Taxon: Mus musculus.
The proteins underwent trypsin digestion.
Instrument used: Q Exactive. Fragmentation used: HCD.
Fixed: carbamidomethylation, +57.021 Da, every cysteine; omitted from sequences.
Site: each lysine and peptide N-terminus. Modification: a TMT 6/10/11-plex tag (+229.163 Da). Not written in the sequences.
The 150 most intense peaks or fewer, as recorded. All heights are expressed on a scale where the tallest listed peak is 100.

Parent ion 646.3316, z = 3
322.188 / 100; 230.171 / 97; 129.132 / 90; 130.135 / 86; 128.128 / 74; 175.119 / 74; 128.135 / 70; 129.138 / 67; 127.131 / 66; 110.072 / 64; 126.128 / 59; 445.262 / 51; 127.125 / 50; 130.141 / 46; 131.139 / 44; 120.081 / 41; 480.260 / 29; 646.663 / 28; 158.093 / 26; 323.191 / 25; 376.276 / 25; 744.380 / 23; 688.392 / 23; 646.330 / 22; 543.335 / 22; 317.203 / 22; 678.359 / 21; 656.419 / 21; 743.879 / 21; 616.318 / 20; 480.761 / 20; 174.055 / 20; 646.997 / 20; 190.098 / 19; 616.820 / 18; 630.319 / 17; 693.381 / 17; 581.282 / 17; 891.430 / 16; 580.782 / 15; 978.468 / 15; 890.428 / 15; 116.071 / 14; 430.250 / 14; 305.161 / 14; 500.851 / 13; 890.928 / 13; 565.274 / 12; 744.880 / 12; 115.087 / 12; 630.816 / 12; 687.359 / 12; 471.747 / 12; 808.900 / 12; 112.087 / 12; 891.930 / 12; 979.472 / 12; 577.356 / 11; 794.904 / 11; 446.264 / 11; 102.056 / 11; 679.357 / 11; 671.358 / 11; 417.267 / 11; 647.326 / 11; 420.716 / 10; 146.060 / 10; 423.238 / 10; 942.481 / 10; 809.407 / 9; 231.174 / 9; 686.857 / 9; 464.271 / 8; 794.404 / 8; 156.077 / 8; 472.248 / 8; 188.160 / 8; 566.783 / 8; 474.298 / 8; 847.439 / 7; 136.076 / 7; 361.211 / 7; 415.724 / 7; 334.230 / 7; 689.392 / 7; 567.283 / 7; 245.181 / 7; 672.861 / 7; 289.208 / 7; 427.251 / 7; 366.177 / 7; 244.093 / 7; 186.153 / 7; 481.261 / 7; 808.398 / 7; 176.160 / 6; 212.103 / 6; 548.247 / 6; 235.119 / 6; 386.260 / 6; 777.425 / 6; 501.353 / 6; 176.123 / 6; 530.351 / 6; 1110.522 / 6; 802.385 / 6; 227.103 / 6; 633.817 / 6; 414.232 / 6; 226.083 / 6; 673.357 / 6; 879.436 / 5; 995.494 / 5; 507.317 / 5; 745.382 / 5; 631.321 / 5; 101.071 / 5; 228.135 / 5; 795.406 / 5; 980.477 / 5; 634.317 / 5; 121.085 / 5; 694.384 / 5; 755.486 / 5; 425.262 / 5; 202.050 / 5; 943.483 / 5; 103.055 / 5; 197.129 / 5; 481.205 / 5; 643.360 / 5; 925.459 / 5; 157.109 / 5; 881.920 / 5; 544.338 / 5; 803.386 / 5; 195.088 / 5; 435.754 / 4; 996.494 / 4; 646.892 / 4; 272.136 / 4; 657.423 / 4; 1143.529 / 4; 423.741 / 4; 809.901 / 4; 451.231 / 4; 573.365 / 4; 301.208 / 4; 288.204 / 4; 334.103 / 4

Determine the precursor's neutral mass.
Multiplying (m/z − 1.00728) by 3 gives a neutral mass of 1935.973 Da.

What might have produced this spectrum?
SQPERDW(diox)VLNEFR - strong

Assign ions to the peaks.
m/z 101.071: Imm-Q
m/z 102.056: Imm-E
m/z 112.087: Imm-R-NH3
m/z 120.081: Imm-F
m/z 121.085: Imm-F isotope
m/z 126.128: reporter
m/z 127.125: reporter
m/z 127.131: reporter
m/z 128.128: reporter
m/z 128.135: reporter
m/z 129.132: reporter
m/z 129.138: reporter
m/z 130.135: reporter
m/z 130.141: reporter
m/z 131.139: reporter
m/z 157.109: y1-H2O
m/z 158.093: y1-NH3
m/z 175.119: y1
m/z 176.123: y1 isotope
m/z 226.083: int. NE-H2O
m/z 227.103: int. PE
m/z 228.135: int. LN
m/z 230.171: cleaved tag
m/z 231.174: cleaved tag isotope
m/z 244.093: int. NE
m/z 272.136: int. RD
m/z 289.208: a1
m/z 305.161: y2-NH3
m/z 317.203: b1
m/z 322.188: y2
m/z 323.191: y2 isotope
m/z 334.103: int. DW(diox)
m/z 414.232: b5++
m/z 417.267: a2
m/z 427.251: b2-H2O
m/z 445.262: b2
m/z 446.264: b2 isotope
m/z 451.231: y3
m/z 471.747: b6++
m/z 472.248: b6++ isotope
m/z 548.247: y4-NH3
m/z 565.274: y4
m/z 580.782: b7++
m/z 581.282: b7++ isotope
m/z 630.319: b8++
m/z 630.816: b8++ isotope
m/z 631.321: b8++ 2nd isotope
m/z 633.817: y9++
m/z 634.317: y9++ isotope
m/z 643.360: a4
m/z 646.330: precursor+++
m/z 646.663: precursor+++ isotope
m/z 646.997: precursor+++ 2nd isotope
m/z 647.326: precursor+++ 3rd isotope
m/z 671.358: b4
m/z 678.359: y5
m/z 679.357: y5 isotope
m/z 686.857: b9++
m/z 687.359: b9++ isotope
m/z 743.879: b10++
m/z 744.380: b10++ isotope
m/z 744.880: b10++ 2nd isotope
m/z 745.382: b10++ 3rd isotope
m/z 777.425: y6
m/z 802.385: y12-NH3++
m/z 808.398: b11++
m/z 808.900: b11++ isotope
m/z 809.407: b11++ 2nd isotope
m/z 809.901: b11++ 3rd isotope
m/z 925.459: b6-NH3
m/z 942.481: b6
m/z 943.483: b6 isotope
m/z 978.468: y7-NH3
m/z 979.472: y7-NH3 isotope
m/z 980.477: y7-NH3 2nd isotope
m/z 995.494: y7
m/z 996.494: y7 isotope
m/z 1110.522: y8
m/z 1143.529: b7-NH3

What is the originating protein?
Probable ATP-dependent RNA helicase DDX17 (Ddx17, Q501J6), residues 374 to 386.

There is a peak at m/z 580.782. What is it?
m/z 580.782 corresponds to b7++, i.e. the first 7 residues (SQPERDW), charge 2+.

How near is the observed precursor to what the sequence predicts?
m/z calculated: 646.3287. Resulting error: +4.5 ppm.

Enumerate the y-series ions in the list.
y1, y2, y3, y4, y5, y6, y7, y8 and y9.